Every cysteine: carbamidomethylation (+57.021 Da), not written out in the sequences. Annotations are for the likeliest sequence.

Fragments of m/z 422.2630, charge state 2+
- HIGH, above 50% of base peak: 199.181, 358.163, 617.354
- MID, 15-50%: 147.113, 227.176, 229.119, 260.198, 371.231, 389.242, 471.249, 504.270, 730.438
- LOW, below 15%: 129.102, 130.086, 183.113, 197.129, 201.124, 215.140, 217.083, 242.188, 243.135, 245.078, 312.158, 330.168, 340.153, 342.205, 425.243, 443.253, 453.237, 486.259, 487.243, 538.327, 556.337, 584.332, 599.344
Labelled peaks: 147.113 [y1 +K] | 260.198 [y2 +L] | 389.242 [y3 +E] | 504.270 [y4 +D] | 617.354 [y5 +L] | 730.438 [y6 +I] | 227.176 [b2 +II] | 584.332 [b5 +LDE] | 129.102 [y1-H2O] | 130.086 [y1-NH3] | 242.188 [y2-H2O] | 371.231 [y3-H2O] | 486.259 [y4-H2O] | 487.243 [y4-NH3] | 599.344 [y5-H2O] | 199.181 [a2] | 556.337 [a5] | 201.124 [internal LD-CO] | 215.140 [internal EL-CO] | 217.083 [internal DE-CO] | 229.119 [internal LD] | 243.135 [internal EL] | 245.078 [internal DE] | 340.153 [internal LDE-H2O] | 342.205 [internal ILD] | 358.163 [internal LDE] | 471.249 [internal ILDE]
Peptide call: IILDELK (near certain, 99%)
Modified residues: none
Elemental formula: C39H70N8O12
Calculated monoisotopic mass: 842.5113 Da
Share of listed intensity explained: 96%
Backbone bonds with an ion: 6 of 6
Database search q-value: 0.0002
Source protein: UDP-glucuronosyltransferase (Ugt2b36, Q3UEP4)
Position in protein: 41-47
Species: Mus musculus
Residues the ladder does not order: none

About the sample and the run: Sampled organism(s): Mus musculus. Digested with trypsin. Note that the data were acquired on Orbitrap Fusion Lumos with HCD fragmentation.